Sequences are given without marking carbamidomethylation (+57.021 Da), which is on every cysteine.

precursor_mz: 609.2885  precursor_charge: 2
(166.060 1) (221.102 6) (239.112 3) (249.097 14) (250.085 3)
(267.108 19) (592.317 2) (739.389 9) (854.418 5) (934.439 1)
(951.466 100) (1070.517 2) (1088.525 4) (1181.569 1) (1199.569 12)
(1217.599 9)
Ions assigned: {"951.47": "y8", "267.11": "b2", "249.10": "b2-H2O", "739.39": "y6", "854.42": "y7", "1088.53": "y9", "239.11": "a2", "1070.52": "y9-H2O", "592.32": "y5", "934.44": "y8-NH3"}
Possible peptides:
1. EHPDFNFVGR - 0.99
Monoisotopic mass: 1216.5625 Da; Precursor mass error: -0.1 ppm; Bonds covered: 5 of 9; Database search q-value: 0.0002; Protein: Protein held out wings (how, O01367)

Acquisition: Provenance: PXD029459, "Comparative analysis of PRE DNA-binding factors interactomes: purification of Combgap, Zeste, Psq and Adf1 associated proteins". Species sampled: Drosophila melanogaster. Conditions of this sample: strain: S2 cells; material: nuclear extract; extract: immunoprecipitation eluate. Proteins were subjected to digestion with trypsin. Spectra from Orbitrap Fusion Lumos.